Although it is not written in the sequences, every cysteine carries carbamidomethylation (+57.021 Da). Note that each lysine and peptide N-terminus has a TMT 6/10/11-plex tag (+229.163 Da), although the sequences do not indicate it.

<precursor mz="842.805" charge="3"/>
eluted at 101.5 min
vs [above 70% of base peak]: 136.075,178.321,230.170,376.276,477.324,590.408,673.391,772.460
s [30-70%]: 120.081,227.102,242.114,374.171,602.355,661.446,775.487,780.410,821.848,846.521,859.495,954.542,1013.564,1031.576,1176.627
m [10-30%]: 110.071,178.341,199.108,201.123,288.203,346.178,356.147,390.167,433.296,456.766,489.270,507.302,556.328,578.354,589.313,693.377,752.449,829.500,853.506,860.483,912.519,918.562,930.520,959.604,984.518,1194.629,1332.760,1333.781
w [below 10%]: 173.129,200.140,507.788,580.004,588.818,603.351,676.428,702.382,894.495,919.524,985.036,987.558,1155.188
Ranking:
1. QMLAVSATYPEFLANALTK, almost certain, 99%
Calculated mass: 2525.3969 Da
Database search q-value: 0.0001
Taxon: Homo sapiens
Fragment assignments: 120.081 is F immonium; 136.075 is Y immonium; 199.108 is int PE-CO; 227.102 is int PE; 230.170 is whole tag; 374.171 is int PEF; 376.276 is y1; 390.167 is int YPE; 477.324 is y2; 489.270 is b2; 590.408 is y3; 602.355 is b3; 661.446 is y4; 673.391 is b4; 772.460 is b5; 775.487 is y5; 829.500 is y6-NH3; 846.521 is y6; 859.495 is b6; 912.519 is b7-H2O; 959.604 is y7; 1013.564 is b8-H2O; 1031.576 is b8; 1176.627 is b9-H2O

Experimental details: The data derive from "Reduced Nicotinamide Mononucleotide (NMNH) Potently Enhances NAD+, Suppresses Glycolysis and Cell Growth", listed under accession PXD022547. Sample: Homo sapiens. Sample details: material: cultured cells. The protein sample was treated with trypsin for digestion. The measurements used Orbitrap Fusion Lumos as the mass spectrometer and HCD for fragmentation.